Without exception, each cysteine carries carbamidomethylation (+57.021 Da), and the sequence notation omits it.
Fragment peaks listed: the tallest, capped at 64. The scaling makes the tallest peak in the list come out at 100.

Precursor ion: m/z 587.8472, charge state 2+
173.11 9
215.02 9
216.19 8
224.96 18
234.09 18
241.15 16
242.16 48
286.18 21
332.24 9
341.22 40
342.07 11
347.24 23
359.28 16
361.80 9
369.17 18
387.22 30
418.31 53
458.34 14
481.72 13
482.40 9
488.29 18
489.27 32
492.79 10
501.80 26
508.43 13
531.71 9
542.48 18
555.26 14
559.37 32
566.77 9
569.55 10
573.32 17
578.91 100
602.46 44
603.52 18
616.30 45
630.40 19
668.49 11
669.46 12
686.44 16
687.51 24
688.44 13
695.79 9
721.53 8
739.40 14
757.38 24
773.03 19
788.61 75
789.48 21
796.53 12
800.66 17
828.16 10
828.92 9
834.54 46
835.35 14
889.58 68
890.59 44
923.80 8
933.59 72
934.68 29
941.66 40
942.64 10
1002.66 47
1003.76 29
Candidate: TALTWIAAISK
Match confidence: very high, 99%
Molecular formula: C55H91N13O15
Precursor mass error: +3.5 ppm
Protein: Dihydroorotate dehydrogenase 2 (H641_03812, U1FC64)
Protein's organism: Cutibacterium granulosum
Observed mass: 1173.680 Da
Identified fragments:
173.11 9 b2+
215.02 9 none
216.19 8 none
224.96 18 none
234.09 18 y2+
241.15 16 none
242.16 48 none
286.18 21 b3+
332.24 9 none
341.22 40 none
342.07 11 none
347.24 23 y3+
359.28 16 a4+
361.80 9 none
369.17 18 b4-H2O+
387.22 30 b4+
418.31 53 y4+
458.34 14 none
481.72 13 none
482.40 9 none
488.29 18 none
489.27 32 y5+
492.79 10 none
501.80 26 y9++
508.43 13 none
531.71 9 none
542.48 18 none
555.26 14 b5-H2O+
559.37 32 none
566.77 9 none
569.55 10 none
573.32 17 b5+
578.91 100 parent-H2O++
602.46 44 y6+
603.52 18 y6+ iso1
616.30 45 none
630.40 19 none
668.49 11 b6-H2O+
669.46 12 none
686.44 16 b6+
687.51 24 none
688.44 13 none
695.79 9 none
721.53 8 none
739.40 14 b7-H2O+
757.38 24 b7+
773.03 19 none
788.61 75 y7+
789.48 21 y7+ iso1
796.53 12 none
800.66 17 none
828.16 10 none
828.92 9 none
834.54 46 none
835.35 14 none
889.58 68 y8+
890.59 44 y8+ iso1
923.80 8 none
933.59 72 none
934.68 29 none
941.66 40 b9+
942.64 10 b9+ iso1
1002.66 47 y9+
1003.76 29 y9+ iso1

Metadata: Sample organism: Cutibacterium granulosum DSM 20700. Proteins were cut into peptides with trypsin. Measured on Orbitrap Fusion Lumos (CID). MS2 resolution: low (0.5 m/z tolerance).